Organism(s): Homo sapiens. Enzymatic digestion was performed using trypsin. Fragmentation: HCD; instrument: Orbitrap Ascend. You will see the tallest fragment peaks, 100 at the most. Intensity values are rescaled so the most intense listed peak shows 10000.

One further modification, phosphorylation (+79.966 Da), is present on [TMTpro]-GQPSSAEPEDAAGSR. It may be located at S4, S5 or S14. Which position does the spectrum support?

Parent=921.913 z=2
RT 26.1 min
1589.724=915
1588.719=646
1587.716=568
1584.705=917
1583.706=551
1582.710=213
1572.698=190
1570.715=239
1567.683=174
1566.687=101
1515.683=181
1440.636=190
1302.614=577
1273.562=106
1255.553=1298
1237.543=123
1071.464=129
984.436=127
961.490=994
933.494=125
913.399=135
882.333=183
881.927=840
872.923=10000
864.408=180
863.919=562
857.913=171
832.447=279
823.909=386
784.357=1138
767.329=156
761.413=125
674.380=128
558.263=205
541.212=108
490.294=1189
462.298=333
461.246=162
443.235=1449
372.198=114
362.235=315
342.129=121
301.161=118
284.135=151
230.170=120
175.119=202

Site: S14. Peptide: [TMTpro]-GQPSSAEPEDAAGS[Phospho]R. Putting the modification on S14 matches b6 at 832.447, b7 at 961.490 and b10 at 1302.614; putting it on S5 does not. Ion(s) b6 at 832.447, b7 at 961.490 and b10 at 1302.614: match for S14, no match for S4.

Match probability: 99%
Peaks accounted for: 175.119 -> y1; 541.212 -> y5; 882.333 -> y8; 362.235 -> b1; 490.294 -> b2; 674.380 -> b4; 761.413 -> b5; 832.447 -> b6; 961.490 -> b7; 1302.614 -> b10; 301.161 -> y3-H3PO4; 372.198 -> y4-H3PO4; 443.235 -> y5-H3PO4; 558.263 -> y6-H3PO4; 784.357 -> y8-H3PO4; 984.436 -> y10-H3PO4; 1071.464 -> y11-H3PO4; 1255.553 -> y13-H3PO4; 1570.715 -> b14-H3PO4; 462.298 -> a2; 933.494 -> a7; 872.923 -> precursor-H3PO4++; 913.399 -> precursor-NH3++; 342.129 -> internal PED